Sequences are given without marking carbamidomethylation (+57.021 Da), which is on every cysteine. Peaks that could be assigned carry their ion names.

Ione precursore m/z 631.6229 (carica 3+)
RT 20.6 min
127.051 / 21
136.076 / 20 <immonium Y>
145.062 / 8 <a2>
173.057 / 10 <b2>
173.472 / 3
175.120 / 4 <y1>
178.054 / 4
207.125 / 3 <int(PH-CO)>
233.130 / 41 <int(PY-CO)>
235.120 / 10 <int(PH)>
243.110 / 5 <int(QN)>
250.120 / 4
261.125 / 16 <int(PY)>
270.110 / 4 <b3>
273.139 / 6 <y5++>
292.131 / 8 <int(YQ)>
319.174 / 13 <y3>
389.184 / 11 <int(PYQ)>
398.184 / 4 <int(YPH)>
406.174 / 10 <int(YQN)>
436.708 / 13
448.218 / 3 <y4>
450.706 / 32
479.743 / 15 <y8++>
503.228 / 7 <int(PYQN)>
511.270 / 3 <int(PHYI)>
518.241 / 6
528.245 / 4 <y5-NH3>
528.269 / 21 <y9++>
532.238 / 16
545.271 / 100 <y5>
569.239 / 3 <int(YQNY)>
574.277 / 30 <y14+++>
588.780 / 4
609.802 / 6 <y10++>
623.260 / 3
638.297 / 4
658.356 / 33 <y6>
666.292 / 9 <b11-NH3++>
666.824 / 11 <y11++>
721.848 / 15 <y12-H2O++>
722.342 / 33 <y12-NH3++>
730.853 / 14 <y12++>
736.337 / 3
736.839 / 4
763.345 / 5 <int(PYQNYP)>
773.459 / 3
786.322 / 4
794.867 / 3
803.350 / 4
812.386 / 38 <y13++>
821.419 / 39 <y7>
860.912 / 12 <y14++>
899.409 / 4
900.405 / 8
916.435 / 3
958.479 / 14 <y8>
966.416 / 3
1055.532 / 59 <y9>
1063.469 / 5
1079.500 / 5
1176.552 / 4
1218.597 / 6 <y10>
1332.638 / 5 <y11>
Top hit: GDPYQNYPHYIPEGSR
Confidence: very strong
Modified residues: none; Formula: C85H117N23O27; Monoisotopic mass: 1891.8489 Da; Mass error: -1.1 ppm; Intensity explained: 80%; Bonds covered: 13 of 15; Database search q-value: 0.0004; From protein: Hydrazine synthase subunit alpha (kuste2861, Q1Q0T2); Species: Kuenenia stuttgartiensis

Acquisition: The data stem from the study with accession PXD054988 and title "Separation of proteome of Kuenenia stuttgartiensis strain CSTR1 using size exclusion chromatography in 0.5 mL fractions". The specimen is from Candidatus Kuenenia stuttgartensis. Sample details: run type: fraction series; strain: CSTR1; material: cell extract; extract: size exclusion fraction F18 (0.5 mL); fraction: F18. Enzyme used for proteolysis: trypsin. Acquisition details: instrument Orbitrap Fusion, fragmentation HCD.